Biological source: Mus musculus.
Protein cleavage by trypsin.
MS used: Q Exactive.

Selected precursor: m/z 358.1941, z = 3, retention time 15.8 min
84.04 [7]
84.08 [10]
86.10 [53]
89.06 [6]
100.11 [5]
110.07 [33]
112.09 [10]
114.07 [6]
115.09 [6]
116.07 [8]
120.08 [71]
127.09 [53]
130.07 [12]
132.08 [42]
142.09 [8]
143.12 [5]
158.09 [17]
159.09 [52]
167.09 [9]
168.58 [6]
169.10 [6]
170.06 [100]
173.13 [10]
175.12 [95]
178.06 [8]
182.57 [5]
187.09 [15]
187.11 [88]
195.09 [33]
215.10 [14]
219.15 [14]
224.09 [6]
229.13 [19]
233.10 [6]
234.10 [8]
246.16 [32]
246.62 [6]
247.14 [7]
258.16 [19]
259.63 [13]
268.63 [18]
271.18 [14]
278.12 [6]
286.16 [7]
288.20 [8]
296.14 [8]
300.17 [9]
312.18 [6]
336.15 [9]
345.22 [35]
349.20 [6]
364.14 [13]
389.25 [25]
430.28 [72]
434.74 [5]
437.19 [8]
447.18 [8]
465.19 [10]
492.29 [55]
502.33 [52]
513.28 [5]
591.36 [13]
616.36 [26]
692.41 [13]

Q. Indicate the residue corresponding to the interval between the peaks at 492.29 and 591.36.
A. The distance between the peaks is 99.07, which fits the residue mass of valine (V), 99.07.

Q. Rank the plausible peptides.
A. WGHTVFVAR, very strong, 99%

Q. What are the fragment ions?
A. 175.12 y1, 246.16 y2, 345.22 y3, 492.29 y4, 591.36 y5, 692.41 y6, 158.09 y1-NH3, 229.13 y2-NH3, 434.74 y8-H2O(2+), 278.12 int GHT-H2O, 296.14 int GHT, 110.07 H immonium, 112.09 R-NH3 immonium, 120.08 F immonium, 159.09 W immonium

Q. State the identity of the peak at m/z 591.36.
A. The peak at m/z 591.36 comes from y5, that is, the last 5 residues (VFVAR), charge 1+.

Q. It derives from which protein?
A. Aspartate dehydrogenase domain-containing protein (Aspdh, Q9DCQ2), residues 121 to 129.

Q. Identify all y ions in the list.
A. y1, y2, y3, y4, y5 and y6.